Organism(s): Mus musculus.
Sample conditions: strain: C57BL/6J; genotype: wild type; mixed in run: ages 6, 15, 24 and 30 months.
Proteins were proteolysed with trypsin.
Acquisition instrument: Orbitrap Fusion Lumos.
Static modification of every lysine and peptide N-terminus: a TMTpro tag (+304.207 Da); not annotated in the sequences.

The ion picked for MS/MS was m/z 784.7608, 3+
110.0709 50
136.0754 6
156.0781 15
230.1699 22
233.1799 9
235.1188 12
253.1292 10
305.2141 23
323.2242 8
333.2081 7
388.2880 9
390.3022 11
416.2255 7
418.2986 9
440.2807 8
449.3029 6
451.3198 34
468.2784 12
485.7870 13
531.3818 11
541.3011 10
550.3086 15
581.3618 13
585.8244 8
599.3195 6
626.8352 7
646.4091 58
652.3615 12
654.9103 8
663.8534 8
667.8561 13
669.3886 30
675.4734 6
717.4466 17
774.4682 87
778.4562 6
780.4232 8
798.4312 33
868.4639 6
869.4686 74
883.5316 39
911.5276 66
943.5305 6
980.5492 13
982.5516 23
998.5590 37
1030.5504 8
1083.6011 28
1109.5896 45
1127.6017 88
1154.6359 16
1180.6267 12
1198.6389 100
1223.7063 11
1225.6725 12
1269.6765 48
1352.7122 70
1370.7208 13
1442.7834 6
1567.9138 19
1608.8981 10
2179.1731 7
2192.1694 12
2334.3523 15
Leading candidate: LIDAGHSEAATIAEW(+31.99)K
Estimated probability: 90%
PTMs: dioxidation on W15
Calculated monoisotopic mass: 2351.2618 Da
Error: -0.5 ppm
Explained intensity: 76%
Bonds covered: 15 of 15
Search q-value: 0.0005
Protein's organism: Mus musculus
Measured neutral mass: 2351.261 Da
Fragment annotation: 110.07 imm. H, 305.21 whole tag, 390.30 a1, 418.30 b1, 451.32 y1, 531.38 b2, 646.41 b3, 652.36 y2-17, 669.39 y2, 717.45 b4, 774.47 b5, 780.42 y3-18, 798.43 y3, 869.47 y4, 883.53 a6, 911.53 b6, 980.55 b7-18, 982.55 y5, 998.56 b7, 1083.60 y6, 1109.59 b8-18, 1127.60 b8, 1154.64 y7, 1180.63 b9-18, 1198.64 b9, 1225.67 y8, 1269.68 b10, 1352.71 b11-18, 1370.72 b11